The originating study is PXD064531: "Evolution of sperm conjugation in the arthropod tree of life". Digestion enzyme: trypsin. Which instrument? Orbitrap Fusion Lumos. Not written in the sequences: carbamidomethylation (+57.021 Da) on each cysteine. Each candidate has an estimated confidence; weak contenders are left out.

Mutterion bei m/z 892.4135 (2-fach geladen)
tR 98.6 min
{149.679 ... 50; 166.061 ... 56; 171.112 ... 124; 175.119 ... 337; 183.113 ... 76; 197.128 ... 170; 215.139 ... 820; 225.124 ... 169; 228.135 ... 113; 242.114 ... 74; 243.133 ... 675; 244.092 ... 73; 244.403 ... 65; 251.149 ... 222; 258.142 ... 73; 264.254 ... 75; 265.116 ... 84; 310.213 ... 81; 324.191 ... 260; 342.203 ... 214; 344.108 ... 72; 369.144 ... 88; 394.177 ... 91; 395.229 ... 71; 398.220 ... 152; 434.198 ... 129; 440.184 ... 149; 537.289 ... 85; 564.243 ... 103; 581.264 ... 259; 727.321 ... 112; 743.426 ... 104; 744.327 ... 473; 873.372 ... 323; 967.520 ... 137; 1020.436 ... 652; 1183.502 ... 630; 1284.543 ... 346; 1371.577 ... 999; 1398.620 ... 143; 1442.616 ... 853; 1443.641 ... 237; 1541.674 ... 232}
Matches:
* ELVASTYFEYFGSDR	high
Mods: none
Molecular formula: C82H114N18O27
Theoretical neutral mass: 1782.8101 Da
Error: +1.3 ppm
Bonds covered: 11 of 14
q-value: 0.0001
Source protein: Cyclic nucleotide-binding domain-containing protein (g.23208, A0A1B6ENL3)
Position in protein: 118-132
Precursor neutral mass: 1782.812 Da
Residues the ladder does not order: E1-L2, G12-D14
Assigned peaks: 171.112 (int(VA)) | 175.119 (y1+) | 215.139 (a2+) | 225.124 (b2-H2O+) | 243.133 (b2+) | 258.142 (int(VAS)) | 265.116 (int(TY)) | 324.191 (b3-H2O+) | 342.203 (b3+) | 395.229 (b4-H2O+) | 434.198 (y4+) | 564.243 (y5-NH3+) | 581.264 (y5+) | 744.327 (y6+) | 873.372 (y7+) | 1020.436 (y8+) | 1183.502 (y9+) | 1284.543 (y10+) | 1371.577 (y11+) | 1442.616 (y12+) | 1541.674 (y13+)